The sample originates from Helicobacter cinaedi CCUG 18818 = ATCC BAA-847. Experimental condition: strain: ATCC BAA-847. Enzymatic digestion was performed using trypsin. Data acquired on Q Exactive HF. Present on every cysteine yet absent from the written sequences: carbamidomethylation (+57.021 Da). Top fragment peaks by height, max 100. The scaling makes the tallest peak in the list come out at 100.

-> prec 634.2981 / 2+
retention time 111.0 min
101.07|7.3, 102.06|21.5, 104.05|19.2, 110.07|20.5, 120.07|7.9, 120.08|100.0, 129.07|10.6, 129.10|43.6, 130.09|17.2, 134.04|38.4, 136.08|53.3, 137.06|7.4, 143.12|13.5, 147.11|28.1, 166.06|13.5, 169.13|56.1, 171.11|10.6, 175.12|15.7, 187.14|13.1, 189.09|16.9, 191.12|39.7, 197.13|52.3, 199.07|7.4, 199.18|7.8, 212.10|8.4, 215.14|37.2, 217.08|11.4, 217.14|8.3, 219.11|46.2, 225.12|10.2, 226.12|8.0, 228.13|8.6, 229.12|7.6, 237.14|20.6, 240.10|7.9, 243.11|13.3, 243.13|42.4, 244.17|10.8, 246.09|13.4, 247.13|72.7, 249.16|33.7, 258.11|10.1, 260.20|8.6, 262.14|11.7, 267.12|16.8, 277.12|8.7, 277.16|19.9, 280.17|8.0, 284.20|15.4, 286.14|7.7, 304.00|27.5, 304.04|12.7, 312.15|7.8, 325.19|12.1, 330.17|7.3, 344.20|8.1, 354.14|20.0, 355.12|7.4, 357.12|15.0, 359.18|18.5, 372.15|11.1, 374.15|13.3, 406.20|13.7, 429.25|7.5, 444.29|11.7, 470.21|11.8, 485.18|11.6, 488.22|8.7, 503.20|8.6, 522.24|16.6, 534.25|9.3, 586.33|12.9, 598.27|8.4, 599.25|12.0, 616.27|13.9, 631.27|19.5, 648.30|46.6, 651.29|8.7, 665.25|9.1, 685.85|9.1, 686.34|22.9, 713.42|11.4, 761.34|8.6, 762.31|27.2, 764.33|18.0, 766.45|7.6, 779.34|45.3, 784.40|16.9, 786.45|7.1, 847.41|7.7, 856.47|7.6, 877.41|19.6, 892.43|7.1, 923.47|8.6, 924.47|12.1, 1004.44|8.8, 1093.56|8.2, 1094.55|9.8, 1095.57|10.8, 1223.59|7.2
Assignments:
- 134.04: y1 +D
- 247.13: y2 +I
- 277.16: b2 +YL
- 406.20: b3 +E
- 534.25: b4 +Q
- 648.30: b5 +N
- 779.34: b6 +M
- 892.43: b7 +L
- 229.12: y2-18
- 631.27: b5-17
- 762.31: b6-17
- 1004.44: b8-17
- 249.16: a2
- 354.14: int EQN-18
- 359.18: int NML
- 372.15: int EQN
- 374.15: int QNM
- 488.22: int NMLE
- 503.20: int EQNM
- 101.07: Q immonium
- 102.06: E immonium
- 104.05: M immonium
- 136.08: Y immonium
Assignment: YLEQNMLEID
Conf.: 0.99
Molecular formula: C55H86N12O20S | Theoretical neutral mass: 1266.5802 Da | Mass error: +1.1 ppm | Intensity explained: 30% | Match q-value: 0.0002 | Source protein: Biotin carboxylase (accC, A0AAI8QHF9) | Taxon: Helicobacter cinaedi | Measured neutral mass: 1266.582 Da | Order not shown by the fragments: Y1-L2